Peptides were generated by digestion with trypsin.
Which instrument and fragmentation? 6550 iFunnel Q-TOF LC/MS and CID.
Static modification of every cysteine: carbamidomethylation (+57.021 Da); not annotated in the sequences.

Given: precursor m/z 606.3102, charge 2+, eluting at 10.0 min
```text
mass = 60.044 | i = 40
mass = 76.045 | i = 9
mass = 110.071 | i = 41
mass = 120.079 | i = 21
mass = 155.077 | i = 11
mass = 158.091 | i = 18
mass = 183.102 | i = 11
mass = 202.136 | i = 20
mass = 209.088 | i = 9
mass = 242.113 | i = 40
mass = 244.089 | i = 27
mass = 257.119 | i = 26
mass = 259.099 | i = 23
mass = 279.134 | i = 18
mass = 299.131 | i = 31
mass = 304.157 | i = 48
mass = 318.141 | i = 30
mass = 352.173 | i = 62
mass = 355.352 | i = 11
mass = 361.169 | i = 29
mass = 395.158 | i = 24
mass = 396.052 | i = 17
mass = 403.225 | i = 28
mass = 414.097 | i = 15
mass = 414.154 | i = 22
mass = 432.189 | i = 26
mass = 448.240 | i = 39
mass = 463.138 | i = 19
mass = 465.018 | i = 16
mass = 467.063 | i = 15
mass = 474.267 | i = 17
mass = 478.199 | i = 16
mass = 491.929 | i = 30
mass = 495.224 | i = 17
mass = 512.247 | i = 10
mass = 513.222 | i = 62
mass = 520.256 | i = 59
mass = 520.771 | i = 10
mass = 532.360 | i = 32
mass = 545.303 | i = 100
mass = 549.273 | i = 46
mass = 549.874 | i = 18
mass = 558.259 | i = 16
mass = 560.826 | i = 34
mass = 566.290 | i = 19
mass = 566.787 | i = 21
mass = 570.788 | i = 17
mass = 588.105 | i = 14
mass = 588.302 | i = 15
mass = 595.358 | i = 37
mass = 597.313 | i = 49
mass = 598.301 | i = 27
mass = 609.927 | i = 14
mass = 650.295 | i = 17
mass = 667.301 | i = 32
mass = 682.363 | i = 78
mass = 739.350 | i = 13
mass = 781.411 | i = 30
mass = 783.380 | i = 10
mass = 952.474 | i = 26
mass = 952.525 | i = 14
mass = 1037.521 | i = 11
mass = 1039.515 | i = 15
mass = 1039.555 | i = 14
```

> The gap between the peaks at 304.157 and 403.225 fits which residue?
Between the peaks lies a gap of 99.068, matching valine (V), for which the residue mass is 99.068.

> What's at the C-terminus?
R, arginine.

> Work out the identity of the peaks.
304.157 is y2 +ER, 403.225 is y3 +V, 474.267 is y4 +A, 545.303 is y5 +A, 682.363 is y6 +H, 448.240 is y8(2+) +NV, 1039.515 is y10 +SG, 570.788 is y11(2+) +T, 1037.521 is b11, 158.091 is y1-NH3, 242.113 is b3-H2O, 299.131 is b4-H2O, 414.154 is b5-NH3, 512.247 is b6-H2O, 513.222 is b6-NH3, 650.295 is b7-NH3, 361.169 is b8-NH3(2+), 597.313 is p-H2O(2+), 60.044 is imm(S), 110.071 is imm(H)

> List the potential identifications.
ATSGNVHAAVER
Est. probability: 99%

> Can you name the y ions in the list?
y2, y3, y4, y5, y6, y8, y10 and y11.

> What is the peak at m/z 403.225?
Identity of m/z 403.225: y3 - the last 3 residues (VER), charge 1+.

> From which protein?
Ubiquilin-1 (L484_006581, W9S8S6, Morus notabilis), residues 535 to 546.